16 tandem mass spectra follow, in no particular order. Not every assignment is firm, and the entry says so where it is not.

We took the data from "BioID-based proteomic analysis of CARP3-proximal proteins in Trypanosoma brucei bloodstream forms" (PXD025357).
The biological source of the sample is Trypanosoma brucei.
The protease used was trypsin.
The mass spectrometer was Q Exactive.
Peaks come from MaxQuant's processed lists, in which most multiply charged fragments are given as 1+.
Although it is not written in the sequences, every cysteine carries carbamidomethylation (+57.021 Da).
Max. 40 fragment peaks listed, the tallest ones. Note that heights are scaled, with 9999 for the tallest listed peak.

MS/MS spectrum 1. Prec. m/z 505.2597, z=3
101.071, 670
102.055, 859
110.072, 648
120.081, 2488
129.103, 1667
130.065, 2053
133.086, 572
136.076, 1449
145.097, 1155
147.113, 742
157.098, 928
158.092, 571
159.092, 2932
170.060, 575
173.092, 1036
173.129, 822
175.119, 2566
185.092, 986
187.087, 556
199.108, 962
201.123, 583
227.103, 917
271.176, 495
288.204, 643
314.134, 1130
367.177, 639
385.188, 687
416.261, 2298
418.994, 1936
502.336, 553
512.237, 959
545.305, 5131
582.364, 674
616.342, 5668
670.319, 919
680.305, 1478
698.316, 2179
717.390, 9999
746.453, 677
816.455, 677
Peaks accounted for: 175.119 is y1 +R, 288.204 is y2 +L, 416.261 is y3 +Q, 545.305 is y4 +E, 616.342 is y5 +A, 717.390 is y6 +T, 816.455 is y7 +V, 185.092 is b2 +SP, 314.134 is b3 +E, 512.237 is b5 +PT, 698.316 is b6 +W, 158.092 is y1-17, 271.176 is y2-17, 680.305 is b6-18, 157.098 is a2, 670.319 is a6, 145.097 is int. TA-28, 173.092 is int. TA, 173.129 is int. VT-28, 199.108 is int. PT, 201.123 is int. VT, 227.103 is int. PE, 367.177 is int. PTW-18, 385.188 is int. PTW, 101.071 is imm. Q, 102.055 is imm. E, 159.092 is imm. W
Best hit: SPEPTWVTAEQLR (99%)
Elemental formula: C67H104N18O22; Calculated mass: 1512.7573 Da; Taxon: Trypanosoma brucei

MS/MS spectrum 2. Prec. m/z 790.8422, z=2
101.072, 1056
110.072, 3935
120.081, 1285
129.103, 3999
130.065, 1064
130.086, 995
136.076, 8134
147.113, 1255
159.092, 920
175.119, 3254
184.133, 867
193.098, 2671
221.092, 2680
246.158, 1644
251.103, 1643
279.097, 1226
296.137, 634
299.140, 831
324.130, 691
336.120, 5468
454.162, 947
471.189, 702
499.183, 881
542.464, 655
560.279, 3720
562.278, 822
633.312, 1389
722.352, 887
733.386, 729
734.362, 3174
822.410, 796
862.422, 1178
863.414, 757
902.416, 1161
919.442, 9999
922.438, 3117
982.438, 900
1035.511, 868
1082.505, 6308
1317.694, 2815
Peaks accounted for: 175.119 is y1 +R, 246.158 is y2 +A, 562.278 is y5 +NMA, 633.312 is y6 +A, 734.362 is y7 +T, 862.422 is y8 +Q, 919.442 is y9 +G, 1082.505 is y10 +Y, 221.092 is b2 +GY, 336.120 is b3 +D, 499.183 is b4 +Y, 902.416 is y9-17, 193.098 is a2, 471.189 is a4, 251.103 is int. YD-28, 279.097 is int. YD, 101.072 is imm. Q, 136.076 is imm. Y
Best hit: GYDYYGQTANMAAR (99%)
Elemental formula: C68H97N19O23S; Calculated mass: 1579.6725 Da

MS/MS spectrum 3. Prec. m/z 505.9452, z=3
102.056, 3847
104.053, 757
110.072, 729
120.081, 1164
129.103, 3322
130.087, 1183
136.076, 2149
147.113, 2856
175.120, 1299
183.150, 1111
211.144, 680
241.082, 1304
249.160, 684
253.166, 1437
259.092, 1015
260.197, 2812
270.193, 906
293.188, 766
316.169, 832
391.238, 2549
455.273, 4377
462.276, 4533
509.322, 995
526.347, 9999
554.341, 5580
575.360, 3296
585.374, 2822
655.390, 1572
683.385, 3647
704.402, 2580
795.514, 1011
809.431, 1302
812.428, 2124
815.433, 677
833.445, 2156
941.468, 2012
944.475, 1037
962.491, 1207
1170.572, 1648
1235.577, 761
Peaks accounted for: 147.113 is y1 +K, 260.197 is y2 +L, 391.238 is y3 +M, 462.276 is y4 +A, 575.360 is y5 +L, 704.402 is y6 +E, 833.445 is y7 +E, 962.491 is y8 +E, 270.193 is b2 +LR, 455.273 is b4 +QG, 554.341 is b5 +V, 683.385 is b6 +E, 812.428 is b7 +E, 941.468 is b8 +E, 129.103 is y1-18, 130.087 is y1-17, 815.433 is y7-18, 944.475 is y8-18, 253.166 is b2-17, 526.347 is a5, 655.390 is a6, 241.082 is int. EE-18, 259.092 is int. EE, 316.169 is int. LAM, 102.056 is imm. E, 104.053 is imm. M
Best hit: LRQGVEEELAMLK (99%)
Elemental formula: C65H114N18O21S; Calculated mass: 1514.8127 Da; Taxon: Trypanosoma brucei

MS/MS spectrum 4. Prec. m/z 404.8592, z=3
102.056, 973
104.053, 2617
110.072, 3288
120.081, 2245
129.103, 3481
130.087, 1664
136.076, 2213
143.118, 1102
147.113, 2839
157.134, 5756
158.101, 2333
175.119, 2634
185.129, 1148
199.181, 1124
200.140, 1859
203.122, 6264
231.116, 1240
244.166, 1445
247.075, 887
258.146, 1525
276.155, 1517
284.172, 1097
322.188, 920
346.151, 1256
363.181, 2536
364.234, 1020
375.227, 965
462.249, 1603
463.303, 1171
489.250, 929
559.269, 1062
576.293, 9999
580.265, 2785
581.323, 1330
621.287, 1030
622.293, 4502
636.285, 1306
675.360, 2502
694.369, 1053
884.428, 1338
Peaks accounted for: 147.113 is y1 +K, 284.172 is y2 +H, 884.428 is y7, 129.103 is y1-18, 130.087 is y1-17, 694.369 is y5-18, 102.056 is imm. E, 110.072 is imm. H
Best hit: VDNGDELWHK (90%)
Elemental formula: C53H77N15O18; Calculated mass: 1211.5571 Da; Taxon: Trypanosoma brucei

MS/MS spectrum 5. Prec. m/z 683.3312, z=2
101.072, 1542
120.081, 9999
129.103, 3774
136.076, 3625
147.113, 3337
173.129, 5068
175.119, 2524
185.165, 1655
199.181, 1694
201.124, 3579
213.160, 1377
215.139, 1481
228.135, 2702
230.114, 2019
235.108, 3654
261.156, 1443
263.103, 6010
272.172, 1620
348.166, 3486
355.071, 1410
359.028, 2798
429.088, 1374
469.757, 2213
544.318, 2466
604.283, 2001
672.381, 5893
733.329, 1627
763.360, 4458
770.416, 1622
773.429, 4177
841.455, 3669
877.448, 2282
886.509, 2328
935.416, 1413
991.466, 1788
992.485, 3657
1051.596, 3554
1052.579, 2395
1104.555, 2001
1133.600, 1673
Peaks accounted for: 147.113 is y1 +K, 261.156 is y2 +N, 263.103 is b2 +FD, 129.103 is y1-18, 235.108 is a2, 120.081 is imm. F
Best hit: FDLDIDDASLNK (90%)
Elemental formula: C59H92N14O23; Calculated mass: 1364.6460 Da

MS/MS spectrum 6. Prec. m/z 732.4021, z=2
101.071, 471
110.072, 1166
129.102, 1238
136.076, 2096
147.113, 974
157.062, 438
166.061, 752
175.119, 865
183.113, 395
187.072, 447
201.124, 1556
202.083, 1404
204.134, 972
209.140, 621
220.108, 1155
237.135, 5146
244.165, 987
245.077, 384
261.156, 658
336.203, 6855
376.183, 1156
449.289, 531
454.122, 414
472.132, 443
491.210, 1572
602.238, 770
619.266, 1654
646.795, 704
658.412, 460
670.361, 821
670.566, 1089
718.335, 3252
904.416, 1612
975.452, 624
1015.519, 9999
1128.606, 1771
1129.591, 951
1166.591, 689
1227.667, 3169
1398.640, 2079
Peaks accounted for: 175.119 is y1 +R, 1015.519 is y9, 1128.606 is y10 +L, 1227.667 is y11 +V, 237.135 is b2 +VH, 336.203 is b3 +V, 449.289 is b4 +L, 209.140 is a2, 187.072 is int. EG, 101.071 is imm. Q, 110.072 is imm. H
Best hit: VHVLPSEGQTIQR (90%)
Elemental formula: C63H106N20O20; Calculated mass: 1462.7892 Da; Taxon: Trypanosoma brucei

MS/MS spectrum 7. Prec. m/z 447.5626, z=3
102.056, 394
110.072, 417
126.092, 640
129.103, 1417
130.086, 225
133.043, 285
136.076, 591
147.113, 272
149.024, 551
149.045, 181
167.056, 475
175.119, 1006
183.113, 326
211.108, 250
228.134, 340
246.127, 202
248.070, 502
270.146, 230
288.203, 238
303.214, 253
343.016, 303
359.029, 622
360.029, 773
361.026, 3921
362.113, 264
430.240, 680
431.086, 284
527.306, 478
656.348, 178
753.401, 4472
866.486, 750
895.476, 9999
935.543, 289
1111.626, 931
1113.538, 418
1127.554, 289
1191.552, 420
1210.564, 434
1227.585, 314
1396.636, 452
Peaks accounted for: 175.119 is y1 +R, 303.214 is y2 +K, 527.306 is y4 +SH, 656.348 is y5 +E, 753.401 is y6 +P, 866.486 is y7 +L, 1113.538 is y9 +SC, 1227.585 is y10 +N, 228.134 is b2 +IN, 1210.564 is y10-17, 211.108 is b2-17, 362.113 is int. NSC, 102.056 is imm. E, 110.072 is imm. H, 133.043 is imm. C(cam)
Best hit: INSCLPESHKR (99%)
Elemental formula: C55H93N19O18S; Calculated mass: 1339.6667 Da; Taxon: Trypanosoma brucei

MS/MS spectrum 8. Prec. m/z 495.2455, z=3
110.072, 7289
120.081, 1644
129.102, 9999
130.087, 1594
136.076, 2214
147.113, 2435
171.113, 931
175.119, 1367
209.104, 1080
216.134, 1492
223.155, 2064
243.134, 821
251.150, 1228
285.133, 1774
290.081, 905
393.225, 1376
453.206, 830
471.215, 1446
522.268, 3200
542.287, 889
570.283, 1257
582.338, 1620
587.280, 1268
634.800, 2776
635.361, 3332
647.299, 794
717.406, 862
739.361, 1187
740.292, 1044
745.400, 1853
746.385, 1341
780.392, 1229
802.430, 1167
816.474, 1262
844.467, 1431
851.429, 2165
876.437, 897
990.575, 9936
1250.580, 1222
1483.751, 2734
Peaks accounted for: 175.119 is y1 +R, 393.225 is y3 +FA, 522.268 is y4 +E, 634.800 is y10^2, 216.134 is b2 +SK, 1250.580 is y10-18, 120.081 is imm. F
Best hit: SKCEESKLEFAR (90%)
Elemental formula: C62H102N18O22S; Calculated mass: 1482.7137 Da

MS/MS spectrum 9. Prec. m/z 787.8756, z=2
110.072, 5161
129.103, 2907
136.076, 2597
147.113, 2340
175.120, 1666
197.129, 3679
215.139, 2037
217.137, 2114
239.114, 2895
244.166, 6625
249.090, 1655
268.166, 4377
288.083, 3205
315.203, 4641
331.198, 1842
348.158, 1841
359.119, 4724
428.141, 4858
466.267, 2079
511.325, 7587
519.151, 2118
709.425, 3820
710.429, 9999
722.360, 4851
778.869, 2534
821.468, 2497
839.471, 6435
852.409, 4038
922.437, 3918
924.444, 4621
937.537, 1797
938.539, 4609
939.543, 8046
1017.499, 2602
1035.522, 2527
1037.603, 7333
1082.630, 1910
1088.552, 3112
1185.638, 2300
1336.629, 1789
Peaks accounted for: 175.120 is y1 +R, 1336.629 is y12, 239.114 is b2 +HT, 778.869 is p-18^2, 110.072 is imm. H
Best hit: HTVNEFCVGDAIGR (60%)

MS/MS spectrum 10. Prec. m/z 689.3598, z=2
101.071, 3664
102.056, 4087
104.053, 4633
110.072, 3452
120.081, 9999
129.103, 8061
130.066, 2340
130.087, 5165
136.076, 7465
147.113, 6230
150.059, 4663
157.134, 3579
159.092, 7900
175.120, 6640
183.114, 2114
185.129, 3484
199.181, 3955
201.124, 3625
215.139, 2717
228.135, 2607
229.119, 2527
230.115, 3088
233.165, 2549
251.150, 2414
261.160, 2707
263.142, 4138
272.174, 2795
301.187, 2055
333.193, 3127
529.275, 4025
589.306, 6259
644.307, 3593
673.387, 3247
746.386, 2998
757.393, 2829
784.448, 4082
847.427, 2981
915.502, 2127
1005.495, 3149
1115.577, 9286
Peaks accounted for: 150.059 is y1 +M, 263.142 is y2 +L, 784.448 is b8, 915.502 is b9 +M, 1115.577 is b11 +EA, 102.056 is imm. E, 104.053 is imm. M
Best hit: VKGDVATLMEALM (90%)
Elemental formula: C59H104N14O19S2; Calculated mass: 1376.7044 Da; Taxon: Trypanosoma brucei

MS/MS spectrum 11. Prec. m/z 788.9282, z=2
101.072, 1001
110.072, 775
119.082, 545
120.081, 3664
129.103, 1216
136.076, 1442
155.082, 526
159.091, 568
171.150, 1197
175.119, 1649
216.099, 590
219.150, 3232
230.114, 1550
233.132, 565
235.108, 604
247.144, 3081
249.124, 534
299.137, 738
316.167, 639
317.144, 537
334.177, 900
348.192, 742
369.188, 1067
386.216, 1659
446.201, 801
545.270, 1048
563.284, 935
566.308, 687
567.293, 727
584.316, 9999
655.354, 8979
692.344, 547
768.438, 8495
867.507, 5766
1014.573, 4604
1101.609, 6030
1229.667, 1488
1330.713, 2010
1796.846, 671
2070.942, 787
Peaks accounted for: 175.119 is y1 +R, 386.216 is y3 +PN, 584.316 is y5 +PT, 655.354 is y6 +A, 768.438 is y7 +L, 867.507 is y8 +V, 1014.573 is y9 +F, 1101.609 is y10 +S, 1229.667 is y11 +Q, 1330.713 is y12 +T, 247.144 is b2 +VF, 348.192 is b3 +T, 563.284 is b5 +QS, 369.188 is y3-17, 566.308 is y5-18, 567.293 is y5-17, 545.270 is b5-18, 692.344 is b6-18, 219.150 is a2, 216.099 is int. QS, 230.114 is int. TQ, 235.108 is int. SF, 249.124 is int. FT, 299.137 is int. TQS-18, 316.167 is int. SFV-18, 317.144 is int. TQS, 334.177 is int. SFV, 101.072 is imm. Q, 120.081 is imm. F
Best hit: VFTQSFVLAPTPNR (99%)
Elemental formula: C73H113N19O20; Calculated mass: 1575.8409 Da; Taxon: Trypanosoma brucei

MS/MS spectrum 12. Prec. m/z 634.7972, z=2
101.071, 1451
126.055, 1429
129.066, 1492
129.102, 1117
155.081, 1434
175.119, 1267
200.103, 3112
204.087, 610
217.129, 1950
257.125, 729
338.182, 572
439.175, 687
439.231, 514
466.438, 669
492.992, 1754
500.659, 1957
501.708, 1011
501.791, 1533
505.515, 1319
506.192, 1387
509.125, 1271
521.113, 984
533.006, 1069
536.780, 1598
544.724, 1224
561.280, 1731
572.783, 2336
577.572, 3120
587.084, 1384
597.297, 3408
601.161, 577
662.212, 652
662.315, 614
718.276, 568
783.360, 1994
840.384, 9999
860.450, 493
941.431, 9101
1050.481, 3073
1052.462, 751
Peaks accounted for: 175.119 is y1 +R, 338.182 is y2 +Y, 439.231 is y3 +T, 597.297 is y5 +GT, 783.360 is y7 +GE, 840.384 is y8 +G, 941.431 is y9 +T, 129.066 is b2 +AG, 200.103 is b3 +A, 1052.462 is y10-17, 101.071 is a2, 257.125 is int. GAQ
Best hit: AGAQTGGEGTTYR (99%)
Elemental formula: C51H81N17O21; Calculated mass: 1267.5793 Da; Taxon: Trypanosoma brucei

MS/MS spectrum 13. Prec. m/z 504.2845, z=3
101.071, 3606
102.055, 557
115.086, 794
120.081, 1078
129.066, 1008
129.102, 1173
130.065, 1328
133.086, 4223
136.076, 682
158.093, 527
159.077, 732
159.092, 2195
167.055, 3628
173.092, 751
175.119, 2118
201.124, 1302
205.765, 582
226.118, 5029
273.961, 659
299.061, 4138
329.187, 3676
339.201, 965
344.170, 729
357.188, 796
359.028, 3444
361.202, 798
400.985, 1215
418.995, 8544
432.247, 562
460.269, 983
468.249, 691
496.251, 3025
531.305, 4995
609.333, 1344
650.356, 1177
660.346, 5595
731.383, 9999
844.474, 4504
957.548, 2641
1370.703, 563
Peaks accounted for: 175.119 is y1 +R, 361.202 is y2 +W, 460.269 is y3 +V, 531.305 is y4 +A, 660.346 is y5 +E, 731.383 is y6 +A, 844.474 is y7 +L, 957.548 is y8 +L, 129.066 is b2 +GA, 329.187 is b4 +VT, 158.093 is y1-17, 344.170 is y2-17, 357.188 is y6-18^2, 650.356 is b7-17, 101.071 is a2, 201.124 is int. VT, 226.118 is int. PQ, 339.201 is int. PQL, 102.055 is imm. E, 159.092 is imm. W
Best hit: GAVTPQLLAEAVWR (99%)
Elemental formula: C69H111N19O19; Calculated mass: 1509.8304 Da; Taxon: Trypanosoma brucei

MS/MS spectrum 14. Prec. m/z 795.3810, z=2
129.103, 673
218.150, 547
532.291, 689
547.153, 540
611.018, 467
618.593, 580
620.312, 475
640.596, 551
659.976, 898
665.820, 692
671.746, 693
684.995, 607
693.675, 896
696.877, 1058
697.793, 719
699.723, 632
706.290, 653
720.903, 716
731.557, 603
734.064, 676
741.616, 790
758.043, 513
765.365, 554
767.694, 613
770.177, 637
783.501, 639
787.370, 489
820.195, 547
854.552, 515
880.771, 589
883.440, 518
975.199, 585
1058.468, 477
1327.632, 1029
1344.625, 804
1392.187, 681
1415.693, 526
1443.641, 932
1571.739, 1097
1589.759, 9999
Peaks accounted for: 218.150 is y2 +AK, 532.291 is y4 +QW, 1058.468 is b9, 1443.641 is b12 +QWA, 129.103 is y1-18, 1589.759 is p
Best hit: KGEEQNEKDQWAK (90%)
Elemental formula: C67H104N20O25; Calculated mass: 1588.7481 Da; Taxon: Trypanosoma brucei

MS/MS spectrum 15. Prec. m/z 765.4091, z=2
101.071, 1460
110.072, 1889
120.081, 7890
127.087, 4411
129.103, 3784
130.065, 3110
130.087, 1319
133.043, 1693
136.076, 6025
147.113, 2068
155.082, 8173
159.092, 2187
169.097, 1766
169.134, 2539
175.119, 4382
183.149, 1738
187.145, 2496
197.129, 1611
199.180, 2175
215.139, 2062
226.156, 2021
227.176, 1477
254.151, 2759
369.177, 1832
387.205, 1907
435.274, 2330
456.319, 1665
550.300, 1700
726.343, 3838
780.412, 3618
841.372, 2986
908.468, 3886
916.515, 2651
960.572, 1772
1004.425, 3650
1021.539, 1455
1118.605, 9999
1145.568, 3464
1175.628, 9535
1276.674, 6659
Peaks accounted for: 175.119 is y1 +R, 435.274 is y3 +FL, 550.300 is y4 +D, 780.412 is y6 +MV, 908.468 is y7 +Q, 1118.605 is y9 +PI, 1175.628 is y10 +G, 1276.674 is y11 +T, 155.082 is b2 +GP, 254.151 is b3 +V, 127.087 is a2, 226.156 is a3, 169.134 is int. PV-28, 197.129 is int. PV, 101.071 is imm. Q, 120.081 is imm. F
Best hit: GPVTGPIQMVDFLR (99%)
Elemental formula: C69H112N18O19S; Calculated mass: 1528.8072 Da; Taxon: Trypanosoma brucei

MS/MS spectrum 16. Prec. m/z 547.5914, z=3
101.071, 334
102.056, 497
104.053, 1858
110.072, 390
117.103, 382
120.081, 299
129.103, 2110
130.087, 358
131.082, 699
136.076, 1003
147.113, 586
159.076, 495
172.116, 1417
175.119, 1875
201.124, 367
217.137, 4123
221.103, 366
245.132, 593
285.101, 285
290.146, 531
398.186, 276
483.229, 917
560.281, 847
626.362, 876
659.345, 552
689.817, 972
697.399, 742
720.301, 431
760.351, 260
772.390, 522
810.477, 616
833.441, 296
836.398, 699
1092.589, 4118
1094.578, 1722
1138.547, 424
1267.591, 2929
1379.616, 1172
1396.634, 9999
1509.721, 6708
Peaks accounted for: 175.119 is y1 +R, 1138.547 is y8, 1267.591 is y9 +E, 1396.634 is y10 +E, 1509.721 is y11 +I, 245.132 is b2 +MI, 1379.616 is y10-17, 689.817 is y10-18^2, 217.137 is a2, 102.056 is imm. E, 104.053 is imm. M, 136.076 is imm. Y
Best hit: MIEEREEEEYKR (90%)
Elemental formula: C68H109N19O26S; Calculated mass: 1639.7512 Da; Taxon: Trypanosoma brucei